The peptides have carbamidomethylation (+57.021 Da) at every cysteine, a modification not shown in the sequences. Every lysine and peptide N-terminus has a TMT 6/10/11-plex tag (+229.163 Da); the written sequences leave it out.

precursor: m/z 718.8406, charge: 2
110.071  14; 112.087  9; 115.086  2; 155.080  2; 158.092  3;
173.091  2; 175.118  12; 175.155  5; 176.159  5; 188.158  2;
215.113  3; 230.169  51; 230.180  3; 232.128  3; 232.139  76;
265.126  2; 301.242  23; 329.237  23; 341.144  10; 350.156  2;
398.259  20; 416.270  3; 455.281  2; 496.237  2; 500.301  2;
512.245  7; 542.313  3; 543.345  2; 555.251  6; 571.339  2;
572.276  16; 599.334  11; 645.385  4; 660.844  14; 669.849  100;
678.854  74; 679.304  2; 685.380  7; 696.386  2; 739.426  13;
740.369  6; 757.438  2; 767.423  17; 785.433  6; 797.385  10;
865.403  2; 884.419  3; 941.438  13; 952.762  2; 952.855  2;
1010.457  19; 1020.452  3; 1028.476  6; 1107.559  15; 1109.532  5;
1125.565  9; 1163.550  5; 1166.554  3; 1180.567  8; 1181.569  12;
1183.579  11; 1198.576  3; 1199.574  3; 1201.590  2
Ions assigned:
- 669.849: p-H3PO4^2
- 232.139: y_2
- 230.169: tag ion
- 329.237: b_1
- 301.242: a_1
- 398.259: b_2-H3PO4
- 1010.457: y_12-H3PO4
- 767.423: b_7-H3PO4
- 572.276: y_6
- 1107.559: b_11-H3PO4
- 941.438: y_11
- 175.118: y_1
- 599.334: b_5-H3PO4
- 797.385: y_9
- 341.144: int. PGAD
- 112.087: imm(R-NH3)
- 555.251: y_6-NH3
- 740.369: y_8
- 542.313: b_4-H3PO4
- 158.092: y_1-NH3
- 884.419: y_10
- 215.113: y_2-NH3
- 155.080: int. GP
- 865.403: b_7
- 679.304: b_5-H2O
- 696.386: b_6-H3PO4
- 455.281: b_3-H3PO4
- 496.237: b_2
Proposed sequence: VS[+79.9663]GSGPAPGADGR, 0.99
Calculated mass: 1435.6660 Da
Precursor mass error: +0.5 ppm
Bonds covered: 8 of 12
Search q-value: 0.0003
Organism: Chlamydomonas reinhardtii
Precursor neutral mass: 1435.667 Da
Order not shown by the fragments: P6-A7, P8-D11

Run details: Sample: Chlamydomonas reinhardtii. Conditions of this sample: method: TMT 6-plex, Q Exactive Plus. Cleaved with trypsin. The fragments were produced by HCD.